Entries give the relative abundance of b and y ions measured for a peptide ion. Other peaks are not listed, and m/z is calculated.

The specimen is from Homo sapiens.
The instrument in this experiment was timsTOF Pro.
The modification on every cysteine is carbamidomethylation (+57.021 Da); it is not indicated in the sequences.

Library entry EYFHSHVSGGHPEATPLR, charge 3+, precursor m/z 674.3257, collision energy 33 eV
293.113 = 29 = b2, 385.256 = 63 = y3
392.222 = 60 = y7 2+, 460.751 = 38 = y8 2+
486.303 = 53 = y4, 494.220 = 67 = b8 2+
551.241 = 86 = b10 2+, 557.341 = 36 = y5
561.289 = 63 = y11 2+, 577.241 = 49 = b4
610.823 = 83 = y12 2+, 619.771 = 37 = b11 2+
664.273 = 24 = b5, 679.352 = 41 = y13 2+
686.383 = 57 = y6, 722.868 = 100 = y14 2+
783.436 = 92 = y7, 791.398 = 24 = y15 2+
801.331 = 27 = b6, 818.861 = 59 = b15 2+
864.932 = 45 = y16 2+, 900.400 = 12 = b7
920.495 = 24 = y8, 946.464 = 81 = y17 2+
1121.570 = 64 = y11, 1238.534 = 33 = b11

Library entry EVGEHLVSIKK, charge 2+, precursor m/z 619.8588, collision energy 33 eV
275.208 = 66 = y2, 286.140 = 96 = b3
388.292 = 44 = y3, 415.182 = 9 = b4
475.324 = 65 = y4, 552.241 = 21 = b5
574.392 = 100 = y5, 665.325 = 35 = b6
687.476 = 53 = y6, 764.394 = 40 = b7
824.535 = 41 = y7, 851.426 = 32 = b8
953.578 = 42 = y8, 964.510 = 70 = b9
1010.599 = 55 = y9, 1092.605 = 39 = b10

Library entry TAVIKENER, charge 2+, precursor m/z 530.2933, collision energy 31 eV
272.160 = 64 = b3, 385.245 = 36 = b4
418.204 = 68 = y3, 513.340 = 18 = b5
547.247 = 57 = y4, 675.342 = 100 = y5
788.426 = 95 = y6, 885.468 = 13 = b8
887.495 = 39 = y7, 958.532 = 15 = y8

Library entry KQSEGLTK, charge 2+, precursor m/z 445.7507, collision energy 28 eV
248.160 = 51 = y2, 344.193 = 72 = b3
418.266 = 84 = y4, 530.257 = 100 = b5
547.309 = 28 = y5, 634.341 = 59 = y6
643.341 = 48 = b6, 744.389 = 78 = b7
762.399 = 56 = y7